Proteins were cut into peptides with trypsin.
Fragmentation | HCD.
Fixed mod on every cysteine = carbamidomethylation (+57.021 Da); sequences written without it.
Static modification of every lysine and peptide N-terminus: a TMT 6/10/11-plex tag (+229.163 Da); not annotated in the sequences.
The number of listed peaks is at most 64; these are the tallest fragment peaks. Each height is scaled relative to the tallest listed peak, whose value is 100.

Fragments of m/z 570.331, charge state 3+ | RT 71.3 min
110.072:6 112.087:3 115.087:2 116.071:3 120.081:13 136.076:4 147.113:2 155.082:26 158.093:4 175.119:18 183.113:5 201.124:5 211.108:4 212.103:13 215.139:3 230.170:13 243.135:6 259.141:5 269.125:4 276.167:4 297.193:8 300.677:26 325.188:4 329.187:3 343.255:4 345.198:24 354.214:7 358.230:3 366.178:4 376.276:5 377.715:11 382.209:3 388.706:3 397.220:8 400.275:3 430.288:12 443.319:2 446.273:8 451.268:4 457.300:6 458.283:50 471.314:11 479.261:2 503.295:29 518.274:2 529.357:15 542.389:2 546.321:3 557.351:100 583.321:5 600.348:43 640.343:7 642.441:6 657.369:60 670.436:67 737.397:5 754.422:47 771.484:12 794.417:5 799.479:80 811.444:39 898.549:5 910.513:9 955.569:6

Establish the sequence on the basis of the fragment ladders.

The precursor is at m/z 570.331, its charge is 3+, and its neutral mass is 1707.971 Da.

We read the y series from the C-terminus, starting from water plus a proton (19.018):
y1 175.119: +156.101 = R
y2 276.167: +101.048 = T
y4 446.273: +170.106 = tentatively A + V, or G + L/I, order unknown
y5 503.295: +57.022 = G
y6 600.348: +97.053 = P
y7 657.369: +57.021 = G
y8 754.422: +97.053 = P
y9 811.444: +57.022 = G
y10 910.513: +99.069 = V
MH+ - last y ion: 798.47 = an unassigned stretch

The b ions, taken from the N-terminus, build up from a proton (1.007):
b1 345.198: +344.191 = D with the terminal +229.16
b2 458.283: +113.085 = L/I
b3 557.351: +99.068 = V
b4 670.436: +113.085 = L/I
b5 799.479: +129.043 = E
b6 898.549: +99.070 = V
b7 955.569: +57.020 = G

Together the steps give DLVLEVGPGPG<170.106>TR, with each open stretch written as its mass. L is written for L/I.

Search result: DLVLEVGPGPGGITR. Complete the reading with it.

170.106 = GI (calculated 170.106)
Whole peptide: calculated 1707.972 Da, measured 1707.971.

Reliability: 99%
Assigned peaks: 112.09 = imm R-17, 155.08 = internal GP, 158.09 = y1-17, 175.12 = y1, 212.10 = internal GPG, 215.14 = internal IT, 230.17 = tag ion, 243.14 = internal LE, 259.14 = y2-17, 269.13 = internal GPGG, 276.17 = y2, 300.68 = y6^2, 325.19 = internal PGGI, 329.19 = y7^2, 345.20 = b1, 366.18 = internal PGPGG, 377.72 = y8^2, 397.22 = y9-18^2, 430.29 = a2, 446.27 = y4, 458.28 = b2, 479.26 = internal PGPGGI, 503.30 = y5, 529.36 = a3, 557.35 = b3, 583.32 = y6-17, 600.35 = y6, 640.34 = y7-17, 642.44 = a4, 657.37 = y7, 670.44 = b4, 737.40 = y8-17, 754.42 = y8, 771.48 = a5, 794.42 = y9-17, 799.48 = b5, 811.44 = y9, 898.55 = b6, 910.51 = y10, 955.57 = b7